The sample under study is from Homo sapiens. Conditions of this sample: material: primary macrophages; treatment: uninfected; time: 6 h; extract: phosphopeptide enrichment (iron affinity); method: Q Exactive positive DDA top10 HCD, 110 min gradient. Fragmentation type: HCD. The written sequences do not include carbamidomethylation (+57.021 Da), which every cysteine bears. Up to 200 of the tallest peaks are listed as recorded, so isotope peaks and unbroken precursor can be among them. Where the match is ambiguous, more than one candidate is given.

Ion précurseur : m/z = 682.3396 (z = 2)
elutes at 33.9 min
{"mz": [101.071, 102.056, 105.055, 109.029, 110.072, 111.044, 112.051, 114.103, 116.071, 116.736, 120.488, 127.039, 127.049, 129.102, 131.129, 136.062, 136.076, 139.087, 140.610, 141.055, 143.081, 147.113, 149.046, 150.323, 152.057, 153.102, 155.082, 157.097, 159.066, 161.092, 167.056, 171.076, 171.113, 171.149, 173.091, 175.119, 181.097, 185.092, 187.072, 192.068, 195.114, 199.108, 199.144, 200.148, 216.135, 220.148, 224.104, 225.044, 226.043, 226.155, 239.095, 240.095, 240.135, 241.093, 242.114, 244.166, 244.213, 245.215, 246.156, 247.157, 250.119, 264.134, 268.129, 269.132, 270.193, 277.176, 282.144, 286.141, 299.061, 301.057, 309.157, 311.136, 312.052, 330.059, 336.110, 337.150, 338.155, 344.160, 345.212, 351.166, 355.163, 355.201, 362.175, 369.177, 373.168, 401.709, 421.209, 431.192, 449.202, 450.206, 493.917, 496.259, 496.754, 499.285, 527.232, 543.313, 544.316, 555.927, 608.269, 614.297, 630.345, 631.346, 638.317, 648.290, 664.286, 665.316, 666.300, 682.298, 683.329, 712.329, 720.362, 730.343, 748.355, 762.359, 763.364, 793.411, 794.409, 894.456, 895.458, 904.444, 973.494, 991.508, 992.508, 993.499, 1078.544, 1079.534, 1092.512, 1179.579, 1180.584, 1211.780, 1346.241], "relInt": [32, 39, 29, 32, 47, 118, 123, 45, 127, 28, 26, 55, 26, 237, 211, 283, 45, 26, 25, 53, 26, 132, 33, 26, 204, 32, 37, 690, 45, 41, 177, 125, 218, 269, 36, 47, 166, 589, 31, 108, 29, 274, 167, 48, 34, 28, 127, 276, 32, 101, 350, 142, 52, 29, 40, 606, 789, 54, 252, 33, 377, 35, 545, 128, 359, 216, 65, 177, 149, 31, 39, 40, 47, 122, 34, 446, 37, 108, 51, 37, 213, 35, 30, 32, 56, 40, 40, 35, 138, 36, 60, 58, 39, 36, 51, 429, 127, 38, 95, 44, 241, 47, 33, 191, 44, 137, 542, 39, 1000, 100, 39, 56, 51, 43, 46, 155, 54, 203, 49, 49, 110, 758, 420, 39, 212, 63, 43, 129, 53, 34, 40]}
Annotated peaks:
ion	m/z
y1	147.113
y2	244.166
y3	345.212
y5	543.313
y6	630.345
y7	793.411
y8	894.456
y9	991.508
y9 2+	496.259
y10	1078.544
y11	1179.579
b2	185.092
b3	286.141
b4	373.168
y1-H2O	129.102
y2-H2O	226.155
y9-H2O	973.494
b3-H2O	268.129
b4-H2O	355.163
a2	157.097
int(SPTY)	449.202
imm(Y)	136.076
b3-H2O M+1	269.132
int(SPTY) M+1	450.206
y5 M+1	544.316
y6 M+1	631.346
y7 M+1	794.409
y8 M+1	895.458
y9 M+1	992.508
y11 M+1	1180.584
ID: SPTSPTYSPTTPK
Estimated probability: 99%
Runners-up: none in contention
Modified residues: none | Elemental formula: C60H94N14O22 | Calculated mass: 1362.6667 Da | Mass error: -1.5 ppm | Bond coverage: 10 of 12 | From protein: DNA-directed RNA polymerase II subunit RPB1 (POLR2A, P24928) | Protein positions: 1875-1887 | Taxon: Homo sapiens